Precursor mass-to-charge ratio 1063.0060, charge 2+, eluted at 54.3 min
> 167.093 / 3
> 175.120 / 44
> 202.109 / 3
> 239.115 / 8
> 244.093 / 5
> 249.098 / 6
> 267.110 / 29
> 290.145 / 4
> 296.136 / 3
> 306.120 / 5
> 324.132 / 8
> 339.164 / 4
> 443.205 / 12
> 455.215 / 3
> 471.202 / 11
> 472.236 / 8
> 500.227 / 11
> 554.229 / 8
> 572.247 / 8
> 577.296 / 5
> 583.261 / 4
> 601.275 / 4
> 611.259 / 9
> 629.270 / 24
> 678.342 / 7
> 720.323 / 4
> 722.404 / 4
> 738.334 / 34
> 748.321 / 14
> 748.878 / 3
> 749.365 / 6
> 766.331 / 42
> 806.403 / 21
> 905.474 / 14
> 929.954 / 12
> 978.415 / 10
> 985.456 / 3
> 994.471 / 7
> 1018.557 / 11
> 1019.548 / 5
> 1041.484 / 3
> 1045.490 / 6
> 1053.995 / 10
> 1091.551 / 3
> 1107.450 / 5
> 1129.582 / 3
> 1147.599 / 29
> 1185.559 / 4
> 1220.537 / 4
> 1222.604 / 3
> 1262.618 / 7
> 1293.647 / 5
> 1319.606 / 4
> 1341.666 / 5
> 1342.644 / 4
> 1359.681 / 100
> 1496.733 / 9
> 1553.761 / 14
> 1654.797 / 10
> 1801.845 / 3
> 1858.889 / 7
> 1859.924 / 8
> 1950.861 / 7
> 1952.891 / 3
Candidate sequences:
* HEGFTGHPDEIVGATSSLDR - 0.99
Modifications: none; Chemical formula: C90H137N27O33; Mass error: +4.8 ppm; Backbone bonds with an ion: 16 of 19; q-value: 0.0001; Observed mass: 2123.997 Da; Residues whose order the peaks leave open: G13-A14, S16-L18
Fragment matches:
175.12  y1
239.12  a2
249.10  b2-H2O
267.11  b2
290.15  y2
296.14  a3
306.12  b3-H2O
324.13  b3
443.21  a4
455.22  internal PDEI
471.20  b4
554.23  b10²⁺
572.25  b5
577.30  y5
601.28  a6
611.26  b6-H2O
629.27  b6
678.34  y6
738.33  a7
748.32  b7-H2O
748.88  y14²⁺
766.33  b7
806.40  y8
905.47  y9
929.95  y18²⁺
978.42  b9
985.46  y19-H2O²⁺
994.47  y19²⁺
1018.56  y10
1054.00  p-H2O²⁺
1107.45  b10
1129.58  y11-H2O
1147.60  y11
1220.54  b11
1262.62  y12
1319.61  b12
1341.67  y13-H2O
1342.64  y13-NH3
1359.68  y13
1496.73  y14
1553.76  y15
1654.80  y16
1858.89  y18
1950.86  b19

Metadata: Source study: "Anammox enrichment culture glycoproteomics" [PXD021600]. Organisms in this study: Candidatus Kuenenia stuttgartensis and Candidatus Brocadia sapporoensis. Sample conditions: material: enrichment culture biomass. Protease for the digest: trypsin. The measurements used Q Exactive as the mass spectrometer and HCD for fragmentation.